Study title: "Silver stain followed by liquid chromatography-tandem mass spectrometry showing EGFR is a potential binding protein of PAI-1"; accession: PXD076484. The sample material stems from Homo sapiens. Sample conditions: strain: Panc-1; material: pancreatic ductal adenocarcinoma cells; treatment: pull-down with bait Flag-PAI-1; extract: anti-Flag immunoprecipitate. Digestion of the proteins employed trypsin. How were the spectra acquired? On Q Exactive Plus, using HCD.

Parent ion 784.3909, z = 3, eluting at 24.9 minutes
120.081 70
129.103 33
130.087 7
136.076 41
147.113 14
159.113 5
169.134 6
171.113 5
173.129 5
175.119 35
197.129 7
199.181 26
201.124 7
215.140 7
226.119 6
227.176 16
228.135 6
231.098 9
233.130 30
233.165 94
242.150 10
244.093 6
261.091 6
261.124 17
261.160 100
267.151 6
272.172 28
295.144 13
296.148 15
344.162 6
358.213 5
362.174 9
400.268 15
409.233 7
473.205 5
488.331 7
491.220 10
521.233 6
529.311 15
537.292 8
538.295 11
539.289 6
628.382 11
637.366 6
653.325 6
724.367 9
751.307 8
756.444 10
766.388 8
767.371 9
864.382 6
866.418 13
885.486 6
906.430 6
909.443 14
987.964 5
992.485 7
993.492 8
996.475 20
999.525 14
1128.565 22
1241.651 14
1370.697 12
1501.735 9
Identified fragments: 175.12 = y1 +R, 272.17 = y2 +P, 400.27 = y3 +K, 529.31 = y4 +E, 628.38 = y5 +V, 756.44 = y6 +Q, 885.49 = y7 +E, 999.53 = y8 +N, 1128.57 = y9 +E, 1241.65 = y10 +I, 1370.70 = y11 +E, 1501.74 = y12 +M, 866.42 = y14 2+ +TE, 996.48 = y16 2+ +PY, 261.16 = b2 +LF, 987.96 = y16-NH3 2+, 233.17 = a2, 169.13 = int VP-CO, 197.13 = int VP, 228.14 = int QV, 231.10 = int TE, 233.13 = int PY-CO, 244.09 = int EN, 261.09 = int EM, 261.12 = int PY, 344.16 = int PYT-H2O, 362.17 = int PYT, 120.08 = imm. F, 136.08 = imm. Y
Call: LFVPYTEMEIENEQVEKPR
How sure: 99%
Mods: none
Theoretical neutral mass: 2350.1515 Da
Precursor error: -0.3 ppm
Share of listed intensity explained: 66%
Bond coverage: 15 of 18
Protein's organism: Homo sapiens
Observed mass: 2350.151 Da
Stretches of unproven order: L1-F2, P4-Y5, T6-E7